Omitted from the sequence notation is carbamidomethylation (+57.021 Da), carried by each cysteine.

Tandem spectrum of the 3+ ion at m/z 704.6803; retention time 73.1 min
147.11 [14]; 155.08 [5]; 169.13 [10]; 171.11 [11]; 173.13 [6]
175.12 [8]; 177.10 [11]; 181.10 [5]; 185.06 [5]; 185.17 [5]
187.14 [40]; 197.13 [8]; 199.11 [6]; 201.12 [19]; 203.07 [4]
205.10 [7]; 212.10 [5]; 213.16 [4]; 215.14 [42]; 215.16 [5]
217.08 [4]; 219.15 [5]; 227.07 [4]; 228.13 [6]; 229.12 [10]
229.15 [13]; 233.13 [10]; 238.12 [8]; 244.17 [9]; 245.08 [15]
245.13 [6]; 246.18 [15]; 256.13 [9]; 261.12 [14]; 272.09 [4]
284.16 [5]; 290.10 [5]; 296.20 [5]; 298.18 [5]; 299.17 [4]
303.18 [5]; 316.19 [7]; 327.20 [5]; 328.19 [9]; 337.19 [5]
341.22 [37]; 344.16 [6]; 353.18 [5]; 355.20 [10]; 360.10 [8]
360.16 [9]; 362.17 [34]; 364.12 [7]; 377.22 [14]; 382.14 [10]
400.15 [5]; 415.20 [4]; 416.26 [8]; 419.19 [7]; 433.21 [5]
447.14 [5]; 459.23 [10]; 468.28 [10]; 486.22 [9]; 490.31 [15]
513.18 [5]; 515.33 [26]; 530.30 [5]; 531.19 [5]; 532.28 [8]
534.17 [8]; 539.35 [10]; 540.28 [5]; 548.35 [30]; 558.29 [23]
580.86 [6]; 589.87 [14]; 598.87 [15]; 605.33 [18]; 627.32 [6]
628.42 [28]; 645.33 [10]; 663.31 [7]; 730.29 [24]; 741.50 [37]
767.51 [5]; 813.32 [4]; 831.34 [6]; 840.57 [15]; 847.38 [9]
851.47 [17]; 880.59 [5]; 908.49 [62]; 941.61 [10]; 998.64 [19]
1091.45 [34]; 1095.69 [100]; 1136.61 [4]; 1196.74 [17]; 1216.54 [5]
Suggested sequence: PYTPVSSDEDLGFVDLMVK [confident]
Chemical formula: C95H146N20O32S
Theoretical neutral mass: 2111.0133 Da
Error: +2.7 ppm
Intensity explained: 33%
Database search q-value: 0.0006
Measured neutral mass: 2111.019 Da
Order taken from the database: P1-Y2, S7-D8, F13-V14
Fragment annotation: 147.11 [y1]; 246.18 [y2]; 377.22 [y3]; 490.31 [y4]; 605.33 [y5]; 851.47 [y7]; 908.49 [y8]; 1136.61 [y10]; 261.12 [b2]; 362.17 [b3]; 459.23 [b4]; 558.29 [b5]; 645.33 [b6]; 847.38 [b8]; 1091.45 [b10]; 229.15 [y2-NH3]; 344.16 [b3-H2O]; 540.28 [b5-H2O]; 627.32 [b6-H2O]; 233.13 [a2]; 530.30 [a5]; 272.09 [internal SSD-H2O]; 284.16 [internal PVS]; 290.10 [internal SSD]; 298.18 [internal TPV]; 328.19 [internal VDL]; 360.10 [internal DED]; 360.16 [internal DLM]; 419.19 [internal GFVD]; 433.21 [internal DLGF]; 447.14 [internal SDED]; 486.22 [internal PVSSD]

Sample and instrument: The proteins had been digested by trypsin. Acquired with HCD fragmentation.